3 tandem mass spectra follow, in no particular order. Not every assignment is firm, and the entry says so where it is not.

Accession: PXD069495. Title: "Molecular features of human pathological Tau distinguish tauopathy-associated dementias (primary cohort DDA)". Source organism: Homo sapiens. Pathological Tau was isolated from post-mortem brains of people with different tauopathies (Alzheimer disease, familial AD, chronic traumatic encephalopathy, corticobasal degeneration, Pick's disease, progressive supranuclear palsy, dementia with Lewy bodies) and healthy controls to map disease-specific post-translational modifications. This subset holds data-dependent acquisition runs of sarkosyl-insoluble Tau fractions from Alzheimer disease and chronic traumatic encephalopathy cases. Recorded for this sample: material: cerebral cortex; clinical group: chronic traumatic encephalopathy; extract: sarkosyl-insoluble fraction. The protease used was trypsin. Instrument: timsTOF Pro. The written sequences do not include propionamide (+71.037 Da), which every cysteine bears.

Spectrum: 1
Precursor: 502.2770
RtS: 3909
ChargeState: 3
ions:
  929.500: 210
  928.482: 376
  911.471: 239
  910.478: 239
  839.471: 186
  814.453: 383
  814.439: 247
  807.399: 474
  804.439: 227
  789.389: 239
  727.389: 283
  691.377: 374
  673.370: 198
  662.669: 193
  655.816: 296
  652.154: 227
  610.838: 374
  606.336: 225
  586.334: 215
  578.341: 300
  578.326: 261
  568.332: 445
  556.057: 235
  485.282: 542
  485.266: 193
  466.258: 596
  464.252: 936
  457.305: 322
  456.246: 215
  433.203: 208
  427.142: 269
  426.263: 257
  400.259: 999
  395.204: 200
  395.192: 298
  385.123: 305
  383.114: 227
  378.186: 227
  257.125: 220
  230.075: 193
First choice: KGWLTIN[Deamidated]NIGIM[Oxidation]K [firm]
Error: -1.8 ppm
Explained intensity: 35%
Measured neutral mass: 1503.809 Da
Interpreted peaks: 464.25 (y4) | 691.38 (y6) | 485.28 (b4) | 586.33 (b5) | 814.44 (b7) | 928.48 (b8) | 606.34 (b11++) | 789.39 (y7-NH3) | 395.19 (y7-NH3++) | 568.33 (b5-H2O) | 910.48 (b8-H2O) | 911.47 (b8-NH3)

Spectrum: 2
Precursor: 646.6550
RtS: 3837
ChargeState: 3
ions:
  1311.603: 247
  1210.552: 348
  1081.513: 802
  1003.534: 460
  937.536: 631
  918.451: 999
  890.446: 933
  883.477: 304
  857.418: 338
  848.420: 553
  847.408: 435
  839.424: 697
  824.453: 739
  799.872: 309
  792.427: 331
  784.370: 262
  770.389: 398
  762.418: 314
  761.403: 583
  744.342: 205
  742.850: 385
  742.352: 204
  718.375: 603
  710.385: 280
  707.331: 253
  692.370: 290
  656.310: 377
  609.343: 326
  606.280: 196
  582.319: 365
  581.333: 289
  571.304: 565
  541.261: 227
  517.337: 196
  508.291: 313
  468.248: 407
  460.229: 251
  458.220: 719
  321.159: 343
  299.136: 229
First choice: QLVNATTEYAEFLHCK [firm]
Error: +4.1 ppm
Explained intensity: 45%
Measured neutral mass: 1936.943 Da
Specificity: one end was not made by the enzyme
Interpreted peaks: 321.16 (y2) | 458.22 (y3) | 571.30 (y4) | 718.38 (y5) | 847.41 (y6) | 918.45 (y7) | 1081.51 (y8) | 541.26 (y8++) | 1210.55 (y9) | 1311.60 (y10) | 656.31 (y10++) | 742.35 (y12++) | 508.29 (b5-H2O) | 609.34 (b6-H2O) | 710.39 (b7-H2O) | 839.42 (b8-H2O)

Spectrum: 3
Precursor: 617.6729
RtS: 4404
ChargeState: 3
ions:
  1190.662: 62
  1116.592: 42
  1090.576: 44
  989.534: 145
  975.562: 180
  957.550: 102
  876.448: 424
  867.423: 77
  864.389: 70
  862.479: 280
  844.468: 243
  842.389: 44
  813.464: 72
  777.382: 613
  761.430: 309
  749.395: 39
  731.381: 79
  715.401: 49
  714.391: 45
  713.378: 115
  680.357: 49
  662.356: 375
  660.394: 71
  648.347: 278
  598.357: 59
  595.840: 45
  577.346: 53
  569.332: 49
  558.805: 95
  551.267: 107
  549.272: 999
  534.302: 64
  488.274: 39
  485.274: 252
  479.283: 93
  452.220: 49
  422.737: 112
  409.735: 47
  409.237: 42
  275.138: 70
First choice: SPHVLNLTLVDLPGM[Oxidation]TK [fair]; else SPHVLNLTLVDLP[Oxidation]GMTK [speculative]
The peaks do not settle the modification site.
Measured neutral mass: 1849.997 Da
Interpreted peaks (top candidate): 452.22 (y4) | 549.27 (y5) | 275.14 (y5++) | 662.36 (y6) | 777.38 (y7) | 876.45 (y8) | 989.53 (y9) | 1090.58 (y10) | 534.30 (b5) | 648.35 (b6) | 761.43 (b7) | 862.48 (b8) | 975.56 (b9) | 485.27 (y5-CH4SO) | 598.36 (y6-CH4SO) | 713.38 (y7-CH4SO) | 844.47 (b8-H2O) | 422.74 (b8-H2O++) | 957.55 (b9-H2O) | 479.28 (b9-H2O++)